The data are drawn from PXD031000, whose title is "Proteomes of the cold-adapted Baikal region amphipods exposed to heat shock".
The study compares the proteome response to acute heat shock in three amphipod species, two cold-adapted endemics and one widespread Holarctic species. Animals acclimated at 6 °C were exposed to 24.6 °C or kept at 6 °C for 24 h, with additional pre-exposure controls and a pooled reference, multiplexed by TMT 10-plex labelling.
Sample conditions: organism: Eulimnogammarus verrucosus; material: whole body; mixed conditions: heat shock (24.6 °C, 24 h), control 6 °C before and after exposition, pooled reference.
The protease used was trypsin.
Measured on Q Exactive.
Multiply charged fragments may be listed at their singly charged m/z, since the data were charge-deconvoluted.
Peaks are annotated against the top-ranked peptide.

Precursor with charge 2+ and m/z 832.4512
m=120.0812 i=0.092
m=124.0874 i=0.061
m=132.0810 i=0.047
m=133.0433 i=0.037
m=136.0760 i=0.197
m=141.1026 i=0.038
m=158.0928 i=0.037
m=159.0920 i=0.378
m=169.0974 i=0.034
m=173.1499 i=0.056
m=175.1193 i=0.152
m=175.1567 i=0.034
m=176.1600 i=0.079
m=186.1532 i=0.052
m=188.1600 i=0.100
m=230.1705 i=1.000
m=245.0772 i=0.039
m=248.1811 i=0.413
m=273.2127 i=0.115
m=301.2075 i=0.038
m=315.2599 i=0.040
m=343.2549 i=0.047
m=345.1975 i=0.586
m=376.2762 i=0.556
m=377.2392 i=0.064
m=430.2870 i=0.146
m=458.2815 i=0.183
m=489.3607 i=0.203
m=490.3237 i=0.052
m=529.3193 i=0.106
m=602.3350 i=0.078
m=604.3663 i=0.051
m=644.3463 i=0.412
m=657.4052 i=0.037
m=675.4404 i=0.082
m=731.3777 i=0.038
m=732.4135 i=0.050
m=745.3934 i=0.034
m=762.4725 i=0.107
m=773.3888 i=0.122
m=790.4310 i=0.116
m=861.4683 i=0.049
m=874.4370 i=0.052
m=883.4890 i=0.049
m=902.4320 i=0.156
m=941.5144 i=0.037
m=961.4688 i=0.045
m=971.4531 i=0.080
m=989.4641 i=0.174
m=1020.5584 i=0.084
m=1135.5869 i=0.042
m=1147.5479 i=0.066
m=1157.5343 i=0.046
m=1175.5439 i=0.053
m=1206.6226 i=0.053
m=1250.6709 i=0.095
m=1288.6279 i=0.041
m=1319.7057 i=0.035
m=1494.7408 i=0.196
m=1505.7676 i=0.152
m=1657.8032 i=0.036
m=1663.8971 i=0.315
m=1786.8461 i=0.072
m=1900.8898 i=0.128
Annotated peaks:
* 159.09 = immonium W
* 230.17 = whole tag
* 245.08 = int. DE
* 345.20 = b1
* 376.28 = y1
* 430.29 = a2
* 458.28 = b2
* 489.36 = y2
* 529.32 = b3
* 644.35 = b4
* 675.44 = y3
* 745.39 = a5
* 762.47 = y4
* 773.39 = b5
* 874.44 = a6
* 902.43 = b6
* 961.47 = a7
* 971.45 = b7-H2O
* 989.46 = b7
* 1020.56 = y6
* 1135.59 = y7
* 1147.55 = a8
* 1157.53 = b8-H2O
* 1175.54 = b8
* 1206.62 = y8
* 1288.63 = b9
* 1319.71 = y9
* 1663.90 = p
Plausible peptides: {"[+229.1629]-DIADEESWIK[+229.1629]": "99%"}
Calculated mass: 1662.8870 Da
Error: +0.5 ppm
Matched intensity: 64%
Bonds covered: 9 of 9
Residues whose order the peaks leave open: none